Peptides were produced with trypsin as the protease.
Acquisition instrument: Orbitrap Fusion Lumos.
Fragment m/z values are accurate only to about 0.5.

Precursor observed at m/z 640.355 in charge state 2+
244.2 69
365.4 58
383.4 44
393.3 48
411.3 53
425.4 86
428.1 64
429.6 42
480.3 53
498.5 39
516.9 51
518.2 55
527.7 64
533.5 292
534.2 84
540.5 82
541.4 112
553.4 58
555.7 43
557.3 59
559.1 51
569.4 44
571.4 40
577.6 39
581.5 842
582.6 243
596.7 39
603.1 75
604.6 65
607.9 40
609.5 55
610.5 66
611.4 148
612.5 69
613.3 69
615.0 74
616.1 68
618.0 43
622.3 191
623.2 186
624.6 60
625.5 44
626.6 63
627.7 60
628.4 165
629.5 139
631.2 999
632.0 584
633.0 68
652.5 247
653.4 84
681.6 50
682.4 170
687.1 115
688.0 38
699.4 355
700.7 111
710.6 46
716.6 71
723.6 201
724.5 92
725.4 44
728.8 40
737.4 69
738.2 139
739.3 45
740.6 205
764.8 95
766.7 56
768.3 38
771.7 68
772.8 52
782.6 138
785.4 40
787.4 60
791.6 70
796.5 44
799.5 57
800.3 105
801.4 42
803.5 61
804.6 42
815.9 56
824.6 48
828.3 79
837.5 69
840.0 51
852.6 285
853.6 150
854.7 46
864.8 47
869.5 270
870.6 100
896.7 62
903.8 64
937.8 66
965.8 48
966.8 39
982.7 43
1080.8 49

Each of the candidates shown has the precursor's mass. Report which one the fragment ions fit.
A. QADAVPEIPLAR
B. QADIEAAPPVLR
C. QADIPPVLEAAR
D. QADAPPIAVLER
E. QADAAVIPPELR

The answer is B, QADIEAAPPVLR.

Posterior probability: 0.99
Fragment ions: 581.5 = y5, 652.5 = y6, 723.6 = y7, 852.6 = y8, 557.3 = b5, 628.4 = b6, 699.4 = b7, 796.5 = b8, 411.3 = b4-NH3, 611.4 = b6-NH3, 682.4 = b7-NH3, 631.2 = prec-H2O(2+), 582.6 = y5 isotope, 612.5 = b6-NH3 isotope, 653.4 = y6 isotope, 724.5 = y7 isotope, 853.6 = y8 isotope